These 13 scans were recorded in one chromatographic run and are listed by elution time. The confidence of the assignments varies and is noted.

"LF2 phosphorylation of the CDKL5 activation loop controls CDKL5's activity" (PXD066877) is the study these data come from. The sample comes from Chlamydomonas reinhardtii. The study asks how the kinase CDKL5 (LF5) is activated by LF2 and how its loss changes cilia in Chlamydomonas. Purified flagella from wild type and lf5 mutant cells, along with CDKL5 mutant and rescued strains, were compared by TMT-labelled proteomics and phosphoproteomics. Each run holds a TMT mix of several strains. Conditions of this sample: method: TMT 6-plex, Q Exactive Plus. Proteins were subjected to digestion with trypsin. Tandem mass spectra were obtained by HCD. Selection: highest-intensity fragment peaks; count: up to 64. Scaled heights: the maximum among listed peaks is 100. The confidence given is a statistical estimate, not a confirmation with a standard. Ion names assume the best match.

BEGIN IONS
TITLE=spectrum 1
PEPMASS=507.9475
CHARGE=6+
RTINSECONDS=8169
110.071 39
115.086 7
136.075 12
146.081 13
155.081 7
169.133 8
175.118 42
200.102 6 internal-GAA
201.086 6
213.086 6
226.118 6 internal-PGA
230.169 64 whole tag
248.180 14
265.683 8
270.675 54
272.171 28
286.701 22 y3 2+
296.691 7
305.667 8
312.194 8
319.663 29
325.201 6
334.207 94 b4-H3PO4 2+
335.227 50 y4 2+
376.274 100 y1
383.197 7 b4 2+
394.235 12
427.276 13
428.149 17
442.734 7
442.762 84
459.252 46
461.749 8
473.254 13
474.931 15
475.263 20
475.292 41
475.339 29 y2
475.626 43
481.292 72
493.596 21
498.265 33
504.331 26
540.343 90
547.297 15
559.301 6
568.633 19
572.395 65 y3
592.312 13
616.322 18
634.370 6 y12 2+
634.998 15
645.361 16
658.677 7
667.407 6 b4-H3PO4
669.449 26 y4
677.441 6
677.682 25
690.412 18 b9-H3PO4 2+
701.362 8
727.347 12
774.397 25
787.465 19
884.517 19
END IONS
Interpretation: [+229.1629]-RPTT[+79.9663]PSNGK[+229.1629]PGAAAGAGAAEAPPVK[+229.1629] via the M+2 peak (60%); else [+229.1629]-RPT[+79.9663]TPSN[+0.9840]GK[+229.1629]PGAAAGAGAAEAPPVK[+229.1629] via the M+1 peak (15%); else [+229.1629]-RPT[+79.9663]TPSNGK[+229.1629]PGAAAGAGAAEAPPVK[+229.1629] via the M+2 peak (5%); else anything else (20%)
Organism: Chlamydomonas reinhardtii

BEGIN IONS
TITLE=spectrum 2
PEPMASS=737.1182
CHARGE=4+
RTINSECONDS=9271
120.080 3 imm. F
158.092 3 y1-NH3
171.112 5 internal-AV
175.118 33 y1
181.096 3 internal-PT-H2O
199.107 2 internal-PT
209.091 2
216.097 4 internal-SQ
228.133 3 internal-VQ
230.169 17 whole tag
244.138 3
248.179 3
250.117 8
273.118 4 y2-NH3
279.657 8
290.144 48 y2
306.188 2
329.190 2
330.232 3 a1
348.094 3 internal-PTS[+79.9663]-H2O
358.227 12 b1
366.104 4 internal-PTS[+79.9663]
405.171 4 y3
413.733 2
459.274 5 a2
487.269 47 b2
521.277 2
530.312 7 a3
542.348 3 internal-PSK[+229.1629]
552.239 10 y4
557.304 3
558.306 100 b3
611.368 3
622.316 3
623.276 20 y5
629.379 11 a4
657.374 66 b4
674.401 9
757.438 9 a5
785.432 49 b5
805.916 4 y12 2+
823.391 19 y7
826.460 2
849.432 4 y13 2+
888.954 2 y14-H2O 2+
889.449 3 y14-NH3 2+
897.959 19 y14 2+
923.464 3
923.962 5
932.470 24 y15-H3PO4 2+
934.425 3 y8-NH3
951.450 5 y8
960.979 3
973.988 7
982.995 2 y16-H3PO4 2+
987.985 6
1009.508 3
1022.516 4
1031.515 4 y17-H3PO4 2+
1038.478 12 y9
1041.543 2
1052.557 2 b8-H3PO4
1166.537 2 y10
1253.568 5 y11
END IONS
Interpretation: [+229.1629]-QEAVQPTS[+79.9663]PSK[+229.1629]SQSQSLAFDDR via the M+1 peak (95%)
Backbone bonds with an ion: 18 of 21 | Organism: Chlamydomonas reinhardtii | Residues the ladder does not order: P6-S8, S16-L17

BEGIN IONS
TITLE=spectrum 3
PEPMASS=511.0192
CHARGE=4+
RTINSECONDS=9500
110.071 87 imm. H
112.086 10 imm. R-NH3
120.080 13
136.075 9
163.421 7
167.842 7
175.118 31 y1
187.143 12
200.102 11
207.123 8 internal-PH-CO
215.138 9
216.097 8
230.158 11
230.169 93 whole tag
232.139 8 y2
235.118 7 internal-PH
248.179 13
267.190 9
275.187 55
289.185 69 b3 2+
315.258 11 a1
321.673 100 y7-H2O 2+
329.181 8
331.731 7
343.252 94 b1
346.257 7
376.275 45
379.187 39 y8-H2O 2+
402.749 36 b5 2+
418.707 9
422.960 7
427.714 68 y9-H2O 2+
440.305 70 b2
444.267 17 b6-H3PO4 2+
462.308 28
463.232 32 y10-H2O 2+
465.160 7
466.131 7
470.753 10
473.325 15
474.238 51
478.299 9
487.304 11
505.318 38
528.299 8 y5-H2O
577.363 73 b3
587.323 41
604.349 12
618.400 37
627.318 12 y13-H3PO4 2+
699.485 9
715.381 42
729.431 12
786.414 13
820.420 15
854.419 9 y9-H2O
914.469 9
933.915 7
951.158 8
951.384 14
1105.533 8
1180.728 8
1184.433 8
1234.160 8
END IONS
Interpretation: [+229.1629]-LPHLNT[+79.9663]LAPN[+0.9840]GGARSGR (45%); else anything else (55%)

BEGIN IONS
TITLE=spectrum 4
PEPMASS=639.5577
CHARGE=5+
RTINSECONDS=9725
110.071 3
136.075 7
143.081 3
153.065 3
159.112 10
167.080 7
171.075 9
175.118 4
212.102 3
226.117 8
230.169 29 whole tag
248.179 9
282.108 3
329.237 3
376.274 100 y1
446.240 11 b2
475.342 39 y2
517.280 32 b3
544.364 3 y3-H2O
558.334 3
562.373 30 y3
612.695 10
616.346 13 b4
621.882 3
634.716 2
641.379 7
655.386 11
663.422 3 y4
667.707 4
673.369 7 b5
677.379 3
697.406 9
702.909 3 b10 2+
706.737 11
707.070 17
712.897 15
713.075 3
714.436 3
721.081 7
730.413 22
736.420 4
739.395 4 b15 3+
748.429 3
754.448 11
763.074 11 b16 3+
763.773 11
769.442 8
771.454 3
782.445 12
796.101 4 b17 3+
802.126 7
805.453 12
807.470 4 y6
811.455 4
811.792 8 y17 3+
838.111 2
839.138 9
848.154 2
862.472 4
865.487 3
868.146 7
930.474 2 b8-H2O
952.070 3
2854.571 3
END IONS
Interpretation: [+229.1629]-SEAVGSTSVK[+229.1629]SAK[+229.1629]S[+79.9663]EAVGSTSVK[+229.1629] via the M+1 peak (45%); else [+229.1629]-SEAVGSTSVK[+229.1629]S[+79.9663]AK[+229.1629]SEAVGSTSVK[+229.1629] via the M+1 peak (25%); else [+229.1629]-SEAVGS[+79.9663]TSVK[+229.1629]SAK[+229.1629]SEAVGSTSVK[+229.1629] via the M+1 peak (10%); else [+229.1629]-SEAVGST[+79.9663]SVK[+229.1629]SAK[+229.1629]SEAVGSTSVK[+229.1629] via the M+1 peak (5%)
The peaks do not settle the modification site.
Organism: Chlamydomonas reinhardtii

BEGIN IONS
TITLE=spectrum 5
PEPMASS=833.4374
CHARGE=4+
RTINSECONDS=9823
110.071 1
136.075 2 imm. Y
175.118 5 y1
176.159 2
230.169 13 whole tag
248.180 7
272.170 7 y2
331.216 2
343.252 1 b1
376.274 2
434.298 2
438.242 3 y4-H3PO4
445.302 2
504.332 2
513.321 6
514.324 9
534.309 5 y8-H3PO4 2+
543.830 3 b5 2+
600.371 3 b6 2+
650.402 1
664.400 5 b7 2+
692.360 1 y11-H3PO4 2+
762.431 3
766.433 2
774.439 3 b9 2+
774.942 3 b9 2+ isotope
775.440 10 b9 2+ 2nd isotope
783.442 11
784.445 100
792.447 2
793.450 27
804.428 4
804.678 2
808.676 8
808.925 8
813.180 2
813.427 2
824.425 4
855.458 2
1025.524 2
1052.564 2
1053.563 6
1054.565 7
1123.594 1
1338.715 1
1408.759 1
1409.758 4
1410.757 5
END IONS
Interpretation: [+229.1629]-IQK[+229.1629]EELQYGVSNSNDGTNK[+229.1629]PS[+79.9663]PR via the M+2 peak (85%); else [+229.1629]-IQK[+229.1629]EELQYGVSNSNDGT[+79.9663]NK[+229.1629]PSPR via the M+2 peak (5%)
The peaks do not settle the modification site.
Backbone bonds with an ion: 7 of 22 | Organism: Chlamydomonas reinhardtii | Residues the ladder does not order: Q2-E5, Y8-G9, V10-S21

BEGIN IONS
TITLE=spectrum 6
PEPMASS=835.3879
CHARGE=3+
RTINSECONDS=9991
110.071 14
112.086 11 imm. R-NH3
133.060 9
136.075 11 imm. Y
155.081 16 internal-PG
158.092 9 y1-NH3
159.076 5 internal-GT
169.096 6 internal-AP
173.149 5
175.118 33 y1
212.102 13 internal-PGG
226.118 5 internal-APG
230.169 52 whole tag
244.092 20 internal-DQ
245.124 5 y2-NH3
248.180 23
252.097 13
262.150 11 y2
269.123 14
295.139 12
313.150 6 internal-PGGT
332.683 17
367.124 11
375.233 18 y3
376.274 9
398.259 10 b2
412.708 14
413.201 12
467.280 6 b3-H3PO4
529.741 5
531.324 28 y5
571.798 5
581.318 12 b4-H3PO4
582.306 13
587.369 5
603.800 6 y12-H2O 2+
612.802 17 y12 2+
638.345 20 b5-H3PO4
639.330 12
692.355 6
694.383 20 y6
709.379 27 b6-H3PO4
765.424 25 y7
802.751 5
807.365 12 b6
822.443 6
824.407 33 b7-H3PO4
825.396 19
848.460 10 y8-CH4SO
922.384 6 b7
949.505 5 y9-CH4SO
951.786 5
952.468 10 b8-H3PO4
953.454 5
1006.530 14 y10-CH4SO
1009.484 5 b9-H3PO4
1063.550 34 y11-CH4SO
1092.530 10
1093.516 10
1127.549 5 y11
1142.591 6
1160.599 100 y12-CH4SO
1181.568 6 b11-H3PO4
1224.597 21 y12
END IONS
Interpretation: [+229.1629]-PAS[+79.9663]NGADQGTAPGGTM[+15.9949]AYGVLSR via the M+1 peak (99%)
Backbone bonds with an ion: 11 of 22 | Organism: Chlamydomonas reinhardtii | Residues the ladder does not order: P1-A2, S3-A6, Q8-A11, G13-M16, G19-V20

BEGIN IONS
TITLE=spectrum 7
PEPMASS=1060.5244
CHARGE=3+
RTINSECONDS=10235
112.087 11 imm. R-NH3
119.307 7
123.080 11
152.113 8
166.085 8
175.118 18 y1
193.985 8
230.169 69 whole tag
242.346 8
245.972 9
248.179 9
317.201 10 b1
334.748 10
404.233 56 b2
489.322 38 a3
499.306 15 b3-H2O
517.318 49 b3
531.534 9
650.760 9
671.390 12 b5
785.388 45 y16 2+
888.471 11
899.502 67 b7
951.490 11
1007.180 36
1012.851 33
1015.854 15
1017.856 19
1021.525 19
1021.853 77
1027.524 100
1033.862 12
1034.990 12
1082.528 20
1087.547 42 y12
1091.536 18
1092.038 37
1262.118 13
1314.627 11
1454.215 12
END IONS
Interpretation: [+229.1629]-SSLPGIDTRPSTS[+79.9663]PRNDAELAAAAGGNSR via the M+2 peak (75%); else [+229.1629]-SSLPGIDT[+79.9663]RPSTSPRNDAELAAAAGGNSR via the M+2 peak (5%); else [+229.1629]-SSLPGIDTRPS[+79.9663]TSPRNDAELAAAAGGNSR via the M+2 peak (5%)
The peaks do not settle the modification site.
Organism: Chlamydomonas reinhardtii

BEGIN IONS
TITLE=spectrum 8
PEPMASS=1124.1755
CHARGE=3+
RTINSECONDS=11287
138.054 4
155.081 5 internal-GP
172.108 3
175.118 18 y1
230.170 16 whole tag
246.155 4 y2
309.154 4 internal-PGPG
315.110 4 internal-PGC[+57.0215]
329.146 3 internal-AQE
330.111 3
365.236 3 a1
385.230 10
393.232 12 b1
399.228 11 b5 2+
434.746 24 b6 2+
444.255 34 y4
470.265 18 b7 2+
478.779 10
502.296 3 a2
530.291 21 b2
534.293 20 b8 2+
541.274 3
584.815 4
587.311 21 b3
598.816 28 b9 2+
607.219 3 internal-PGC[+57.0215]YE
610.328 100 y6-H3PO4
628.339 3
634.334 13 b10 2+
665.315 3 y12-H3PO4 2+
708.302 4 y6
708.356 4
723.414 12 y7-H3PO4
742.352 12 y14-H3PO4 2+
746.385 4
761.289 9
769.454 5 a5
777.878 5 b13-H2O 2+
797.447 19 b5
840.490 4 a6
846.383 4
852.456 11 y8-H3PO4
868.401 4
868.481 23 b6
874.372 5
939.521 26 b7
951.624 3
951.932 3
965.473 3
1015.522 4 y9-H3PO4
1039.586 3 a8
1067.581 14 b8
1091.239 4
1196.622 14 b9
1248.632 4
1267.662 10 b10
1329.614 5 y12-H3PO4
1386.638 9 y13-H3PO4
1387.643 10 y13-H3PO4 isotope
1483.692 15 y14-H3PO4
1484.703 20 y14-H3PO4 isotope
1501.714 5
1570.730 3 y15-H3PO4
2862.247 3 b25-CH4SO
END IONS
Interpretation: [+229.1629]-YHGPLAAQEAM[+15.9949]GTESPGPGC[+57.0215]YELPS[+79.9663]PTAR via the M+1 peak (99%)
Backbone bonds with an ion: 13 of 28 | Organism: Chlamydomonas reinhardtii | Residues the ladder does not order: P4-L5, M11-L23, P24-S25, P26-T27

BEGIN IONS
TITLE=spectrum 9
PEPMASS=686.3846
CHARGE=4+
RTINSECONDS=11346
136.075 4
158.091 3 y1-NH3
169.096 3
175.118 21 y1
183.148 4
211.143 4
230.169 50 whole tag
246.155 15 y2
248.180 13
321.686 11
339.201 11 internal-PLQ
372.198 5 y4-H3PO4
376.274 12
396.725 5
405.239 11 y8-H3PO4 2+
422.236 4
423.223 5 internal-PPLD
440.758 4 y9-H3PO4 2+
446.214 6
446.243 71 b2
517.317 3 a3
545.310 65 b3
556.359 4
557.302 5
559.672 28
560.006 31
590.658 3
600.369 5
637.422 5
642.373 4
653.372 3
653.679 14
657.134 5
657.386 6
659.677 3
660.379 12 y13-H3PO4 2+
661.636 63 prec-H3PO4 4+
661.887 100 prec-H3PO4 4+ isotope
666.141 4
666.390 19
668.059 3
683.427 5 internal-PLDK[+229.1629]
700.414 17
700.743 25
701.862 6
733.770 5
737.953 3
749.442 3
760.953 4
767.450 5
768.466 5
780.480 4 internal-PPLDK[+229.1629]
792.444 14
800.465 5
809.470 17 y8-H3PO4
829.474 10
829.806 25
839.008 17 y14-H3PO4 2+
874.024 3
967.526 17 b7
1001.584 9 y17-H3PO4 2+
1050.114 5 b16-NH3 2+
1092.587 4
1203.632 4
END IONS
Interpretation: [+229.1629]-TDVPPLDK[+229.1629]PLQTAPALRGS[+79.9663]AR via the M+1 peak (98%)
Backbone bonds with an ion: 5 of 20 | Organism: Chlamydomonas reinhardtii | Residues the ladder does not order: T1-D2, P4-D7, K8-S19

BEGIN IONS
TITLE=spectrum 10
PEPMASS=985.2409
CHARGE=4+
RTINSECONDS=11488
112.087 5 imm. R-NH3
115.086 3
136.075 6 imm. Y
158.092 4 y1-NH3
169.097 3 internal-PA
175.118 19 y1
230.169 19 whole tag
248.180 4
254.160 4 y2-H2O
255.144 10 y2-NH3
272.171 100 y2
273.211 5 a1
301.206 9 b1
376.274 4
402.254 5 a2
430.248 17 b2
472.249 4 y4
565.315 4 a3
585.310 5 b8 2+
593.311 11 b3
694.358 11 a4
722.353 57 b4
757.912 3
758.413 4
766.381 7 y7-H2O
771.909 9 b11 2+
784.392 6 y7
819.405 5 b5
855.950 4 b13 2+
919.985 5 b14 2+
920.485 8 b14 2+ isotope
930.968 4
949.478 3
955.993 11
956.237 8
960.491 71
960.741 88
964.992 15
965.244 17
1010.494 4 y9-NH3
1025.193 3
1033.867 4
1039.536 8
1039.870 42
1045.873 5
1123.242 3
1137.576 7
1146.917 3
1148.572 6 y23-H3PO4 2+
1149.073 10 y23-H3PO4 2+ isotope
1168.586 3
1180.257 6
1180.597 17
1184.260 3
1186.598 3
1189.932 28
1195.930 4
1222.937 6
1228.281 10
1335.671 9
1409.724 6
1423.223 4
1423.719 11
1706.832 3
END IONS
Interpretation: [+229.1629]-AEYEPPPRPYLPAQASGGAGNLS[+79.9663]YLSRPQSAEPR via the M+2 peak (40%); else [+229.1629]-AEYEPPPRPYLPAQAS[+79.9663]GGAGNLSYLSRPQSAEPR via the M+2 peak (35%); else [+229.1629]-AEYEPPPRPYLPAQASGGAGNLSYLS[+79.9663]RPQSAEPR via the M+2 peak (10%); else anything else (15%)
The peaks do not settle the modification site.
Organism: Chlamydomonas reinhardtii

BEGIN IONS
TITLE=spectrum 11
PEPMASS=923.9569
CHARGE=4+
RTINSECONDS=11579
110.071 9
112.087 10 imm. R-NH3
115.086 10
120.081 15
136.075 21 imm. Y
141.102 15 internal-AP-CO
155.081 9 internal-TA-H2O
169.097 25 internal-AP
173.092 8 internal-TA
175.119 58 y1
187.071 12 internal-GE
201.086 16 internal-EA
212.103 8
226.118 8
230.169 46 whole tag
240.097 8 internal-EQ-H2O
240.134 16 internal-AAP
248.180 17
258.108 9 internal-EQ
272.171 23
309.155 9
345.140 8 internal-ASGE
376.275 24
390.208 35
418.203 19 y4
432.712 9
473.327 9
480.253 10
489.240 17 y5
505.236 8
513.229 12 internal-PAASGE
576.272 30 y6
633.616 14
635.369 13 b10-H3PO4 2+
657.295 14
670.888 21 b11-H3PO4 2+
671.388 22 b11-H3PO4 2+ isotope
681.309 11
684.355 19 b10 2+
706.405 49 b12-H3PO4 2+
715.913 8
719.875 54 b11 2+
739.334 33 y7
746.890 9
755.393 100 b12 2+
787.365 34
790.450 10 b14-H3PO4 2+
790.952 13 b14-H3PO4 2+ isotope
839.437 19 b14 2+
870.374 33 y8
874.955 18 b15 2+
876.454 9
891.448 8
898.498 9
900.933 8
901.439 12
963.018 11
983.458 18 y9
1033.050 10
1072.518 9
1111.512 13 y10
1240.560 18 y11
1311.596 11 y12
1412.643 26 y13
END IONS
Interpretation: [+229.1629]-GAS[+79.9663]AK[+229.1629]NTAGAAAPAASGEASVTAEQLMYSAGGER via the M+2 peak (55%); else [+229.1629]-GASAK[+229.1629]NT[+79.9663]AGAAAPAASGEASVTAEQLMYSAGGER via the M+2 peak (35%)
The peaks do not settle the modification site.
Organism: Chlamydomonas reinhardtii

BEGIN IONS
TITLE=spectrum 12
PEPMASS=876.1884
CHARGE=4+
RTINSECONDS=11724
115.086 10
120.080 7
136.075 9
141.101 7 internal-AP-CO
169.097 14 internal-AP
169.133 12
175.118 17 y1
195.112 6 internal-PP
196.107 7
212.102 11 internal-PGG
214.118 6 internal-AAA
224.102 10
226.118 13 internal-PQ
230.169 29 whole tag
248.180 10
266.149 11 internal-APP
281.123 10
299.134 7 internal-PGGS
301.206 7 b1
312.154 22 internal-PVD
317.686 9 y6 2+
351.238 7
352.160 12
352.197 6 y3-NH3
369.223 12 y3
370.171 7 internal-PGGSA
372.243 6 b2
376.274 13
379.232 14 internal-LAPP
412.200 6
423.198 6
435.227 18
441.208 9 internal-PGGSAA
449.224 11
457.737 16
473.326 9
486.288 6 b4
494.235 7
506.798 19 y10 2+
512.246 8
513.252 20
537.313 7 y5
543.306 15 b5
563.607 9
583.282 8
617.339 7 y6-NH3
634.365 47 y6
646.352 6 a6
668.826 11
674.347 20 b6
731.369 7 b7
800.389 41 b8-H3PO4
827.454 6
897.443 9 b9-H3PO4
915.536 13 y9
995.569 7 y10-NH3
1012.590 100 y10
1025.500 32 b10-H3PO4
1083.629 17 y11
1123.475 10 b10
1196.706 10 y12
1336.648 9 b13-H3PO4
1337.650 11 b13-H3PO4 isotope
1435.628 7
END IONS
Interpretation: [+229.1629]-AAGGGMGS[+79.9663]PQPVDPGGSAAAAASELAPPALPPAPPR via the M+2 peak (99%)
Backbone bonds with an ion: 15 of 35 | Residues the ladder does not order: S8-Q10, P11-E24, P28-L30, P32-A33

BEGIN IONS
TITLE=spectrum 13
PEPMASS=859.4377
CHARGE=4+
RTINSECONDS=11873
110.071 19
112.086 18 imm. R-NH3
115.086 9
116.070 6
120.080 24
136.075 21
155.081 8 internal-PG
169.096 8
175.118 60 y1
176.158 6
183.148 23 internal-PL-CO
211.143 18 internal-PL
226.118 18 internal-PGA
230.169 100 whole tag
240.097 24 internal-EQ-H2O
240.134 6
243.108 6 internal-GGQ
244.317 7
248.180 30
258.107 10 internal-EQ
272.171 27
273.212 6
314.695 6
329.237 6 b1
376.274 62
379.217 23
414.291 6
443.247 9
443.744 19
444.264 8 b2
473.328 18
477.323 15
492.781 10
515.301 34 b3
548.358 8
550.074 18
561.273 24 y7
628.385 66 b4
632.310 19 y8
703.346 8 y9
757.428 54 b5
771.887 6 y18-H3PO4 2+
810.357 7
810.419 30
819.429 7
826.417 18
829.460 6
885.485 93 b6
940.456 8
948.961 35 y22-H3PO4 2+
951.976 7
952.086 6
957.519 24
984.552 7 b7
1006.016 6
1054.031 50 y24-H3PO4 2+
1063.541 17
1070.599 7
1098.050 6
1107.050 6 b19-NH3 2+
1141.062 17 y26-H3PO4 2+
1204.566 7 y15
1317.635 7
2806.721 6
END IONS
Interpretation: [+229.1629]-VDALEQVASSPLPGAERS[+79.9663]LGGQSTAAAGGGASGR via the M+1 peak (80%); else anything else (20%)